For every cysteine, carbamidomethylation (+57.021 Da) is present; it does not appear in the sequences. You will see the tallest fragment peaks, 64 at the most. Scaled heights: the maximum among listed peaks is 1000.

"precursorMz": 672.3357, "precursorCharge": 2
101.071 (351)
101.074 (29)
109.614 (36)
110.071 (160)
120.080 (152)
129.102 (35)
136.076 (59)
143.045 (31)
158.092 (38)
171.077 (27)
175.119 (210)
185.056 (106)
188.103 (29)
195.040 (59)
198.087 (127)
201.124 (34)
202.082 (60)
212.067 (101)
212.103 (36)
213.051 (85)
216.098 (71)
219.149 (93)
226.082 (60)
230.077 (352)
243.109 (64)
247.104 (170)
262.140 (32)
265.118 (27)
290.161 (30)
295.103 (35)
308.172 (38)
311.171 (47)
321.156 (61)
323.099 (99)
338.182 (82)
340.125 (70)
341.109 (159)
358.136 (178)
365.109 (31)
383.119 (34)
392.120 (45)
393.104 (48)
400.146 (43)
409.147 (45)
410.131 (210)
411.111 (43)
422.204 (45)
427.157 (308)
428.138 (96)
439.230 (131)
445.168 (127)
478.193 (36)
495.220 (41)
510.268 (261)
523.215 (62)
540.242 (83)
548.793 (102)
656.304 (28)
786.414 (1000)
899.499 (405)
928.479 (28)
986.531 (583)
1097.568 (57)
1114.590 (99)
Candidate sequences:
#1 DNQSIIYATYR, almost certain, 99%
Elemental formula: C59H90N16O20; Calculated mass: 1342.6517 Da; Backbone bonds with an ion: 8 of 10; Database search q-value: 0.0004; Neutral mass: 1342.657 Da; Residues whose order the peaks leave open: D1-N2, I6-Y7
Interpreted peaks: [(101.071, "imm(Q)"), (136.076, "imm(Y)"), (158.092, "y1-17"), (175.119, "y1"), (188.103, "internal QS-28"), (198.087, "internal QS-18"), (201.124, "internal SI"), (202.082, "a2"), (212.067, "b2-18"), (213.051, "b2-17"), (216.098, "internal QS"), (230.077, "b2"), (243.109, "internal NQ"), (265.118, "internal TY"), (321.156, "y2-17"), (338.182, "y2"), (340.125, "b3-18"), (341.109, "b3-17"), (358.136, "b3"), (422.204, "y3-17"), (427.157, "b4-18"), (428.138, "b4-17"), (439.230, "y3"), (445.168, "b4"), (510.268, "y4"), (540.242, "b5-18"), (548.793, "y9-18^2+"), (656.304, "y5-17"), (786.414, "y6"), (899.499, "y7"), (986.531, "y8"), (1097.568, "y9-17"), (1114.590, "y9")]

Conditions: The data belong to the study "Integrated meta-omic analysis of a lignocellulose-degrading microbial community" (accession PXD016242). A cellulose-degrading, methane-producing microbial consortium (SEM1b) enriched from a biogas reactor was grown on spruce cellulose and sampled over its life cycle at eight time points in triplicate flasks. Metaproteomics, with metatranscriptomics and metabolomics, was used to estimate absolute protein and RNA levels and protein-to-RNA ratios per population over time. Enzyme: trypsin. Note that the data were acquired on Q Exactive with HCD fragmentation.